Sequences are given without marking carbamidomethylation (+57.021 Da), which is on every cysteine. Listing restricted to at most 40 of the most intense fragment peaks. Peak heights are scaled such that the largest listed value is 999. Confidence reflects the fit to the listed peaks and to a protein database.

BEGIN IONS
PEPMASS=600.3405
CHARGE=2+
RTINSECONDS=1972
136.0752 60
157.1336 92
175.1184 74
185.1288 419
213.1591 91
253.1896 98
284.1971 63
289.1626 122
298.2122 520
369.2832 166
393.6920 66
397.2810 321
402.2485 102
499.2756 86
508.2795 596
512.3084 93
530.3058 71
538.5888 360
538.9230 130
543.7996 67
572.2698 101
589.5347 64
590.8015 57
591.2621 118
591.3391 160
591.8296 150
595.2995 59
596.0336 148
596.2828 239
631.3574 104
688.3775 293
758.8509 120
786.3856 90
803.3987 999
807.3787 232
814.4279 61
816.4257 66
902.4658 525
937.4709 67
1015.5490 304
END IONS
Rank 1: IALVDGTQINR
Certainty: 99%
Formula: C51H90N16O17 | Mass error: -0.4 ppm | Explained intensity: 74% | Cleavages seen: 10 of 10
Fragment annotation: 175.1184 y1, 289.1626 y2, 402.2485 y3, 530.3058 y4, 631.3574 y5, 688.3775 y6, 803.3987 y7, 902.4658 y8, 1015.5490 y9, 508.2795 y9 2+, 543.7996 y10 2+, 185.1288 b2, 298.2122 b3, 397.2810 b4, 512.3084 b5, 786.3856 y7-NH3, 393.6920 y7-NH3 2+, 499.2756 y9-H2O 2+, 157.1336 a2, 369.2832 a4, 591.3391 precursor-H2O 2+, 591.8296 precursor-NH3 2+, 213.1591 internal-LV, 284.1971 internal-ALV

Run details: The sample: run type: standard. How were the ions fragmented? By HCD. No biological sample was used; the peptides were synthesised.